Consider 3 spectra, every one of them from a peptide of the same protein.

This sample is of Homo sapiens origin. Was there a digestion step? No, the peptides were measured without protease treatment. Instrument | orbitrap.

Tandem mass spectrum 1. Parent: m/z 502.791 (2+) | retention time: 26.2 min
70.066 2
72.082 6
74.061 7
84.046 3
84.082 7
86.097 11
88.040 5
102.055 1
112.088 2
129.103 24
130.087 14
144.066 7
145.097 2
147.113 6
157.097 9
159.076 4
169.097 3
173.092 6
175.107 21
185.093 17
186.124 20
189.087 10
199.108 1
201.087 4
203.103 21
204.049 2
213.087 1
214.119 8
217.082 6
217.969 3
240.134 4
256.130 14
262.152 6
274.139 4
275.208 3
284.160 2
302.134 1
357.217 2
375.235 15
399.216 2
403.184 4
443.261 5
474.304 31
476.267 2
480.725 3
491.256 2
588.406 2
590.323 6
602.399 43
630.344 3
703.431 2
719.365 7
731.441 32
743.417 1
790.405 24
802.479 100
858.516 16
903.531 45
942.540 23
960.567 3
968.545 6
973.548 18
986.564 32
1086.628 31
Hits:
1. TTAEKVLSR	0.99
What each peak is:
70.066 2 ?
72.082 6 imm V
74.061 7 a1+
84.046 3 imm E-H2O
84.082 7 imm K-NH3
86.097 11 imm L/I
88.040 5 ?
102.055 1 imm E
112.088 2 imm R-NH3
129.103 24 ?
130.087 14 ?
144.066 7 ?
145.097 2 internal-TA-CO
147.113 6 ?
157.097 9 ?
159.076 4 ?
169.097 3 ?
173.092 6 internal-TA
175.107 21 a2+
185.093 17 b2-H2O+
186.124 20 ?
189.087 10 ?
199.108 1 ?
201.087 4 internal-AE
203.103 21 b2+
204.049 2 ?
213.087 1 ?
214.119 8 ?
217.082 6 ?
217.969 3 ?
240.134 4 ?
256.130 14 b3-H2O+
262.152 6 y2+
274.139 4 b3+
275.208 3 ?
284.160 2 ?
302.134 1 internal-TAE
357.217 2 y6-H2O++
375.235 15 y3+
399.216 2 ?
403.184 4 b4+
443.261 5 y8-H2O++
474.304 31 y4+
476.267 2 ?
480.725 3 ?
491.256 2 ?
588.406 2 ?
590.323 6 ?
602.399 43 y5+
630.344 3 b6+
703.431 2 ?
719.365 7 ?
731.441 32 y6+
743.417 1 ?
790.405 24 ?
802.479 100 y7+
858.516 16 ?
903.531 45 y8+
942.540 23 ?
960.567 3 ?
968.545 6 ?
973.548 18 ?
986.564 32 ?
1086.628 31 ?

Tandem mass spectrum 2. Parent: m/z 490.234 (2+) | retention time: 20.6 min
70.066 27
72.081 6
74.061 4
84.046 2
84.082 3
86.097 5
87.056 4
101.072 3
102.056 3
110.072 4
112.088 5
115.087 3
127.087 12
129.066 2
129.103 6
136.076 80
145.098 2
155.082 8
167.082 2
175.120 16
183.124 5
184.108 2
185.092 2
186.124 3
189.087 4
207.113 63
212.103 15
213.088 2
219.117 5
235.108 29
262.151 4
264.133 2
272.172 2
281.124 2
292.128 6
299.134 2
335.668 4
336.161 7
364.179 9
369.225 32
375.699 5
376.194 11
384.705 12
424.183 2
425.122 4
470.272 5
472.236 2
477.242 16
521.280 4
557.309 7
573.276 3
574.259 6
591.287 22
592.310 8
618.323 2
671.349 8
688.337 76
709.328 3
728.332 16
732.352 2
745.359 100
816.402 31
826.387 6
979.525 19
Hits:
1. YAGPNTNSR	0.99
What each peak is:
70.066 27 imm P
72.081 6 ?
74.061 4 imm T
84.046 2 ?
84.082 3 ?
86.097 5 ?
87.056 4 imm N
101.072 3 internal-AG-CO
102.056 3 ?
110.072 4 ?
112.088 5 imm R-NH3
115.087 3 ?
127.087 12 internal-GP-CO
129.066 2 internal-AG
129.103 6 ?
136.076 80 imm Y
145.098 2 ?
155.082 8 internal-GP
167.082 2 ?
175.120 16 y1+
183.124 5 ?
184.108 2 internal-PN-CO
185.092 2 ?
186.124 3 ?
189.087 4 ?
207.113 63 a2+
212.103 15 internal-PN
213.088 2 ?
219.117 5 ?
235.108 29 b2+
262.151 4 y2+
264.133 2 a3+
272.172 2 ?
281.124 2 ?
292.128 6 b3+
299.134 2 ?
335.668 4 y6-H2O++
336.161 7 y6-NH3++
364.179 9 y7-H2O++
369.225 32 ?
375.699 5 ?
376.194 11 y3+
384.705 12 ?
424.183 2 ?
425.122 4 ?
470.272 5 ?
472.236 2 ?
477.242 16 y4+
521.280 4 ?
557.309 7 ?
573.276 3 y5-H2O+
574.259 6 y5-NH3+
591.287 22 y5+
592.310 8 ?
618.323 2 ?
671.349 8 ?
688.337 76 y6+
709.328 3 ?
728.332 16 y7-NH3+
732.352 2 ?
745.359 100 y7+
816.402 31 y8+
826.387 6 ?
979.525 19 ?

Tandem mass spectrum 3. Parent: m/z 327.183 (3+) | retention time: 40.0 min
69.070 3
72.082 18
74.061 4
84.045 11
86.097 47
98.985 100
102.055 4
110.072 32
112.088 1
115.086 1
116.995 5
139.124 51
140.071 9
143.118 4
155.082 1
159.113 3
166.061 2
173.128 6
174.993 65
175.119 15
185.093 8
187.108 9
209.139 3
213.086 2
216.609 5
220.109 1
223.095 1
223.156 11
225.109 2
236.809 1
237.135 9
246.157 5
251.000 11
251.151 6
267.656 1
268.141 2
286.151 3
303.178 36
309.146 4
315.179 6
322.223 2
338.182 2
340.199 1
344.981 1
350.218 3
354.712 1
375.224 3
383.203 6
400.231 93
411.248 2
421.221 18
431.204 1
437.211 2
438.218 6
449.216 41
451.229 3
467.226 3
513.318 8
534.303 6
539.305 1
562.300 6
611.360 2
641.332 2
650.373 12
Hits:
1. ETVHIPGAR	0.99
What each peak is:
69.070 3 ?
72.082 18 imm V
74.061 4 imm T
84.045 11 imm E-H2O
86.097 47 imm L/I
98.985 100 ?
102.055 4 a1+
110.072 32 imm H
112.088 1 imm R-NH3
115.086 1 ?
116.995 5 ?
139.124 51 ?
140.071 9 ?
143.118 4 ?
155.082 1 internal-PG
159.113 3 ?
166.061 2 ?
173.128 6 ?
174.993 65 ?
175.119 15 y1+
185.093 8 ?
187.108 9 ?
209.139 3 internal-VH-CO
213.086 2 b2-H2O+
216.609 5 ?
220.109 1 ?
223.095 1 ?
223.156 11 internal-HI-CO
225.109 2 b4-H2O++
236.809 1 ?
237.135 9 internal-VH
246.157 5 y2+
251.000 11 ?
251.151 6 internal-HI
267.656 1 ?
268.141 2 ?
286.151 3 y3-NH3+
303.178 36 y3+
309.146 4 ?
315.179 6 ?
322.223 2 ?
338.182 2 internal-TVH
340.199 1 ?
344.981 1 ?
350.218 3 internal-VHI
354.712 1 ?
375.224 3 y7++
383.203 6 y4-NH3+
400.231 93 y4+
411.248 2 ?
421.221 18 ?
431.204 1 ?
437.211 2 ?
438.218 6 ?
449.216 41 b4-H2O+
451.229 3 ?
467.226 3 b4+
513.318 8 y5+
534.303 6 ?
539.305 1 ?
562.300 6 b5-H2O+
611.360 2 ?
641.332 2 ?
650.373 12 y6+

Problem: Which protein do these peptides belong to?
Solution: Probable E3 ubiquitin-protein ligase HECTD4 (HECTD4, Q9Y4D8).